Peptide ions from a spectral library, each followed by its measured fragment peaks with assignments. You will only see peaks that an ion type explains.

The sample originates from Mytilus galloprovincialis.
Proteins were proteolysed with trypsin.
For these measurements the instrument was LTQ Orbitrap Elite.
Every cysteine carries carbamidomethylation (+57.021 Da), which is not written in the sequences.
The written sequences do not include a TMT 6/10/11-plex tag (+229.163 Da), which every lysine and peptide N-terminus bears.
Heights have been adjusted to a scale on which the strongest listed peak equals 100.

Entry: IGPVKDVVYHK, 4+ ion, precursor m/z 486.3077
110.0711, 91 = imm(H) / 136.0756, 40 = imm(Y) / 230.1702, 67 = tag ion / 315.2592, 13 = a1
343.2548, 12 = b1 / 376.2758, 100 = y1 / 400.2758, 51 = b2 / 513.3352, 64 = y2
572.3610, 6 = int VKD / 584.3788, 6 = b7^2 / 596.4012, 7 = b4 / 676.3990, 38 = y3
775.4701, 10 = y4 / 1068.6843, 19 = b6
Assignment confidence: 99%

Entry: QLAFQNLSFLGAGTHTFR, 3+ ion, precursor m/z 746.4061
101.0708, 7 = imm(Q) / 110.0712, 12 = imm(H) / 120.0805, 65 = imm(F) / 175.1193, 6 = y1
230.1704, 10 = tag ion / 239.1137, 4 = int TH / 243.1086, 4 = int QN / 276.1346, 8 = int FQ
322.1873, 5 = y2 / 358.2286, 19 = b1 / 390.1756, 4 = int FQN / 423.2351, 3 = y3
443.3193, 5 = a2 / 471.3118, 39 = b2 / 514.3557, 5 = a3 / 542.3495, 100 = b3
543.2684, 5 = y4-17 / 560.2944, 6 = y4 / 661.4231, 9 = a4 / 689.4181, 72 = b4
718.3589, 13 = y6 / 789.4003, 12 = y7 / 789.4762, 5 = a5 / 817.4767, 50 = b5
828.4124, 3 = y8-18 / 829.3958, 6 = y8-17 / 846.4199, 95 = y8 / 903.5203, 6 = a6
931.5181, 68 = b6 / 959.5033, 44 = y9 / 1106.5739, 29 = y10 / 1113.6229, 8 = b8-18
1131.6310, 6 = b8 / 1175.5911, 5 = y11-18 / 1176.5764, 6 = y11-17 / 1193.6047, 54 = y11
Assignment confidence: 99%

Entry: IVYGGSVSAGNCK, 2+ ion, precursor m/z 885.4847
230.1704, 100 = tag ion / 315.2598, 39 = a1 / 343.2548, 65 = b1 / 376.2767, 9 = y1
414.3289, 8 = a2 / 442.3230, 33 = b2 / 536.3071, 15 = y2 / 605.3878, 10 = b3
650.3494, 9 = y3 / 707.3697, 20 = y4 / 719.4276, 8 = b5 / 778.4078, 14 = y5
806.4631, 18 = b6 / 865.4402, 27 = y6 / 905.5286, 10 = b7 / 992.5583, 9 = b8
1165.5786, 22 = y10 / 1328.6499, 36 = y11 / 1427.7117, 19 = y12
Assignment confidence: 99%

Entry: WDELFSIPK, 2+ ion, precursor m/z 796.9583
230.1692, 69 = tag ion / 376.2759, 12 = y1 / 388.2550, 11 = a1 / 416.2508, 7 = b1
473.3265, 100 = y2 / 531.2752, 37 = b2 / 632.3220, 16 = a3 / 660.3152, 43 = b3
673.4445, 12 = y4 / 745.4043, 10 = a4 / 773.3997, 57 = b4 / 920.4685, 27 = b5
979.5073, 12 = a6 / 989.4893, 12 = b6-18 / 1007.4984, 69 = b6 / 1102.5697, 12 = b7-18
Assignment confidence: 99%